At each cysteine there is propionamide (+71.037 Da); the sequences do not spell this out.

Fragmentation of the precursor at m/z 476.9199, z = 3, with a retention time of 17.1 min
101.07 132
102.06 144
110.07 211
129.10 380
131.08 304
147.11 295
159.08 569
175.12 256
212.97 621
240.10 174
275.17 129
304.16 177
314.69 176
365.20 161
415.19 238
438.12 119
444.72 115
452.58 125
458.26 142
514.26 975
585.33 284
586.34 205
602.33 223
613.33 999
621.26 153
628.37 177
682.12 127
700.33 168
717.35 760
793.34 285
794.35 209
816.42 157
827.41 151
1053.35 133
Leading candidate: REEVVVDAQQQK
Confidence: high, 99%
Other candidates: none
Chemical formula: C59H101N19O22; Share of listed intensity explained: 49%; Bonds covered: 7 of 11
Annotation:
101.07 132 imm. Q
102.06 144 imm. E
110.07 211 ?
129.10 380 y(1)-18
131.08 304 ?
147.11 295 y(1)
159.08 569 ?
175.12 256 ?
212.97 621 ?
240.10 174 ?
275.17 129 y(2)
304.16 177 ?
314.69 176 ?
365.20 161 ?
415.19 238 b(3)
438.12 119 ?
444.72 115 ?
452.58 125 ?
458.26 142 ?
514.26 975 b(4)
585.33 284 ?
586.34 205 ?
602.33 223 y(5)
613.33 999 b(5)
621.26 153 ?
628.37 177 ?
682.12 127 ?
700.33 168 y(6)-17
717.35 760 y(6)
793.34 285 ?
794.35 209 ?
816.42 157 y(7)
827.41 151 ?
1053.35 133 ?

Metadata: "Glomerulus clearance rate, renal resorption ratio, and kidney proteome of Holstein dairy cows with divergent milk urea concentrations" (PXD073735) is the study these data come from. Species of origin: Bos taurus. Proteolysis: trypsin. These spectra were measured on Q Exactive HF.